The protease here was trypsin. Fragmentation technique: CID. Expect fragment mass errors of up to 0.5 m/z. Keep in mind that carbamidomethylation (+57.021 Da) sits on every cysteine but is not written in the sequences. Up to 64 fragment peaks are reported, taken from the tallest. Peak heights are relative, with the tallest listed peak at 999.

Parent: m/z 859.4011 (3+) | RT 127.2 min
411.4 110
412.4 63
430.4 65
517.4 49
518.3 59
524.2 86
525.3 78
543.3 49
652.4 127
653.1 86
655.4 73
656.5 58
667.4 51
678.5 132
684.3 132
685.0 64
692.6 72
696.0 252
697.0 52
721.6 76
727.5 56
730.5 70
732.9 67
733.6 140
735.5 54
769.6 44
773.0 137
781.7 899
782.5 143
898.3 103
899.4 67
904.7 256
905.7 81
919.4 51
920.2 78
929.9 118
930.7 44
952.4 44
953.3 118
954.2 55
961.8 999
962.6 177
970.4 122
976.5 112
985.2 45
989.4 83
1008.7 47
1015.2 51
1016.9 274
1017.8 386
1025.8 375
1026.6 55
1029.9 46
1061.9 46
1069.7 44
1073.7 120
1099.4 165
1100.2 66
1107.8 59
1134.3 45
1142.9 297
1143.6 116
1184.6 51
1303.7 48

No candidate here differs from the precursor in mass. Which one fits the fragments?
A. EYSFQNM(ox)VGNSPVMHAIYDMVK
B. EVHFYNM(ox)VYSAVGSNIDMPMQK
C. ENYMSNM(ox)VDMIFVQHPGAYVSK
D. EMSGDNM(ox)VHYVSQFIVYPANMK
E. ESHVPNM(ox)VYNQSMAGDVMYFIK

A - EYSFQNM(ox)VGNSPVMHAIYDMVK.

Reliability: 90%
Peaks accounted for:
- 976.5: y8
- 1303.7: y11 +PVM
- 652.4: y11^2
- 696.0: y12^2 +S
- 781.7: y14^2 +GN
- 1025.8: y18^2
- 684.3: y18^3
- 1099.4: y19^2 +F
- 1142.9: y20^2 +S
- 735.5: b13^2
- 898.3: b7-18
- 904.7: y16^2 or b16^2
- 961.8: y17^2 or b17^2